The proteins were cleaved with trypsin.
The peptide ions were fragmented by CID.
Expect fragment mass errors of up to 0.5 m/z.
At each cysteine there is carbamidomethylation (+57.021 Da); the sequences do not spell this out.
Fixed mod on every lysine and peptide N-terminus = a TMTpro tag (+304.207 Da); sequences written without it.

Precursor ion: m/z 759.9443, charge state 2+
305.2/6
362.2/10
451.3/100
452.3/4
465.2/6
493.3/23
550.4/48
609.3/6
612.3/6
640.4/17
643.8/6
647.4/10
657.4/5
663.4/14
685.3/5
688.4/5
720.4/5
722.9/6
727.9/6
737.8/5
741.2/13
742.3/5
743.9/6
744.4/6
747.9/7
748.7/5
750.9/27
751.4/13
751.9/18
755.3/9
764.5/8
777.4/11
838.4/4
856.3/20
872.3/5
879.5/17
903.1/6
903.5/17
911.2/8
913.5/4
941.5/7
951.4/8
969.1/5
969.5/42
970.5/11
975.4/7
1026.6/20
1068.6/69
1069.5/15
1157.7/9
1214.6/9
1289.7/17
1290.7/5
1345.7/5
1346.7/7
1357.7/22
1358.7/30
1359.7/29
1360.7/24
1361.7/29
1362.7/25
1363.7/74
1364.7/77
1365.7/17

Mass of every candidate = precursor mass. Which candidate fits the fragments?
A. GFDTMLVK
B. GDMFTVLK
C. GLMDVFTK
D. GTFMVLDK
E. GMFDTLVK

(E)

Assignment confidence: 99%
Peaks accounted for: {"451.3": "y1", "550.4": "y2", "663.4": "y3", "764.5": "y4", "879.5": "y5", "1026.6": "y6", "1157.7": "y7", "362.2": "b1", "493.3": "b2", "640.4": "b3", "755.3": "b4", "856.3": "b5", "969.5": "b6", "1068.6": "b7", "838.4": "b5-H2O", "951.4": "b6-H2O", "465.2": "a2", "612.3": "a3", "941.5": "a6", "750.9": "prec-H2O^2+", "452.3": "y1 M+1", "970.5": "b6 M+1", "1069.5": "b7 M+1"}